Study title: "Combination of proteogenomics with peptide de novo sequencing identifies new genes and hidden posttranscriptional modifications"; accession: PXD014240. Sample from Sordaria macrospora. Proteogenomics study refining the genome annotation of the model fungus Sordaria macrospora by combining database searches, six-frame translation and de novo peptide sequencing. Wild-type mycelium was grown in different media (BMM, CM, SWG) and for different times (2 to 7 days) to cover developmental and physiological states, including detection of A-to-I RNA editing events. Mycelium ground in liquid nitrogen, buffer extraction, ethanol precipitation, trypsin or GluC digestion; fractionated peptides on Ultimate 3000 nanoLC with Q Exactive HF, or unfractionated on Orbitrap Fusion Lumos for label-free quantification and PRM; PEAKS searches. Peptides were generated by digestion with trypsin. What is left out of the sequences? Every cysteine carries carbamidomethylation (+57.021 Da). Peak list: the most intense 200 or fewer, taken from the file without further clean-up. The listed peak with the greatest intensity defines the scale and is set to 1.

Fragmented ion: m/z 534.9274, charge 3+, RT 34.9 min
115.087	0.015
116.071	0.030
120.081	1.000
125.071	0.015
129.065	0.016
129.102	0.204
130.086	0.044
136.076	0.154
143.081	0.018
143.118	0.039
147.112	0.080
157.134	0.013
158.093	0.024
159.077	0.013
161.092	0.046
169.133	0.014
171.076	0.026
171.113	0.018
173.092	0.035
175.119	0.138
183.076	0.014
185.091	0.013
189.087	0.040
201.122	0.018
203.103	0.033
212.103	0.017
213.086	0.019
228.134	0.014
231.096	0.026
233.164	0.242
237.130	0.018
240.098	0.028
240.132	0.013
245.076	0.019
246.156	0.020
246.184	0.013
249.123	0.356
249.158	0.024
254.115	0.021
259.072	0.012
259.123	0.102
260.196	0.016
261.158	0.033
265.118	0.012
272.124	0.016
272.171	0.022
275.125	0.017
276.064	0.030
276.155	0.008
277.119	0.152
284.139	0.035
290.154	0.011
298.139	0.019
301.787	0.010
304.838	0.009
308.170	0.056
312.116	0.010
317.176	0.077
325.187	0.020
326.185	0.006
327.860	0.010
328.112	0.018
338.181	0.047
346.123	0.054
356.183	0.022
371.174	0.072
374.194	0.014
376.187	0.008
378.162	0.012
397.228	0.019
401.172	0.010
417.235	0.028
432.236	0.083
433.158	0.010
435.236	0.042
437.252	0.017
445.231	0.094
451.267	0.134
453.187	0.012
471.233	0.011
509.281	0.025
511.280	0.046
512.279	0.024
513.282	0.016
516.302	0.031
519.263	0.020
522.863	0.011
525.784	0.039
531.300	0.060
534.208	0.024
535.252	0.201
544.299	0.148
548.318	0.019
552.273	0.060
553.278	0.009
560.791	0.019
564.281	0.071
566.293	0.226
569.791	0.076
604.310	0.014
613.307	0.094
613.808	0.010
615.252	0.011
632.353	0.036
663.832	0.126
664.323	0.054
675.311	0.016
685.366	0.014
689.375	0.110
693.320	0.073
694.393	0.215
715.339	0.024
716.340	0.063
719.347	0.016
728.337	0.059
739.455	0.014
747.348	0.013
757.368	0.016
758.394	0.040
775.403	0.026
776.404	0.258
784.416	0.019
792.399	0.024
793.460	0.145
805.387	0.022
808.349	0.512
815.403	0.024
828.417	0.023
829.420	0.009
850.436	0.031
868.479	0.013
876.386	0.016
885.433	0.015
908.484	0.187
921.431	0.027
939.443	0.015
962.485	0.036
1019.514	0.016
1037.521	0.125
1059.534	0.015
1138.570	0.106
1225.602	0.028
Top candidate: FETSTEDVKDIYR, 99%
Molecular formula: C70H107N17O26 | Calculated mass: 1601.7573 Da | Matched intensity: 47% | Bonds covered: 12 of 12 | Protein: Rab GDP dissociation inhibitor (SMACR_01701, A0A8S9A132) | Position in protein: 432-444 | Species: Sordaria macrospora | Precursor neutral mass: 1601.760 Da | Termini: one end was not made by the enzyme | Stretches of unproven order: none
Ions assigned: imm. F (120.081) | imm. Y (136.076) | y1-NH3 (158.093) | internal TS-CO (161.092) | internal TS-H2O (171.076) | y1 (175.119) | internal TS (189.087) | internal ET-CO (203.103) | internal ET-H2O (213.086) | internal ET (231.096) | internal ED (245.076) | a2 (249.123) | b2 (277.119) | internal TED-H2O (328.112) | y2 (338.181) | internal TED (346.123) | b3 (378.162) | y6 2+ (397.228) | internal STED (433.158) | y3 (451.267) | y8 2+ (519.263) | y9-H2O 2+ (560.791) | y4 (566.293) | y9 2+ (569.791) | y10-H2O 2+ (604.310) | y10 2+ (613.307) | y10 2+ M+1 (613.808) | y11 2+ (663.832) | y5 (694.393) | y12-H2O 2+ (719.347) | y12 2+ (728.337) | y6 (793.460) | y7 (908.484) | y8-H2O (1019.514) | y8 (1037.521) | y9 (1138.570) | y10 (1225.602)